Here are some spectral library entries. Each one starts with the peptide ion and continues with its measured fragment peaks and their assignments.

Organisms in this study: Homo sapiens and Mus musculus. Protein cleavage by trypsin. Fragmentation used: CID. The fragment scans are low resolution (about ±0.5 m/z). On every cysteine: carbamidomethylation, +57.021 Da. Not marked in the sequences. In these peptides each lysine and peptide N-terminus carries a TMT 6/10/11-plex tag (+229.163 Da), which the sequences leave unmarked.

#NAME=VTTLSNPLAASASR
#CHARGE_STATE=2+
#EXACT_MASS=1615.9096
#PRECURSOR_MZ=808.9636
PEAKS
301.27 / 16.58 [a1]
317.24 / 16.19
329.30 / 28.37 [y7-H2O²⁺ or b1]
430.42 / 18.05
487.33 / 16.00 [y10²⁺]
531.21 / 51.07 [b3]
602.46 / 19.40
644.33 / 53.27 [b4]
731.79 / 17.87
734.41 / 16.58
762.37 / 19.06
763.83 / 23.24
772.30 / 53.27 [y8]
773.31 / 16.98 [y8+i]
786.88 / 43.92
787.56 / 63.23
788.49 / 24.45
791.14 / 27.98
792.44 / 15.82
794.80 / 46.29
799.77 / 38.60 [precursor-H2O²⁺]
800.42 / 57.13
845.27 / 39.89 [b6]
875.48 / 32.93
886.51 / 18.68 [y9]
973.40 / 50.78 [y10]
974.38 / 52.49
1016.37 / 36.45
1087.65 / 36.06
1126.52 / 28.05 [b9]
1187.54 / 24.90 [y12]
1188.46 / 50.20
1288.39 / 100.00 [y13]
1289.30 / 34.81 [y13+i]
1301.61 / 15.36
1387.35 / 15.49
1459.47 / 33.42
1460.34 / 43.46
1461.38 / 47.02
1462.35 / 46.39
Match confidence: almost certain, 99%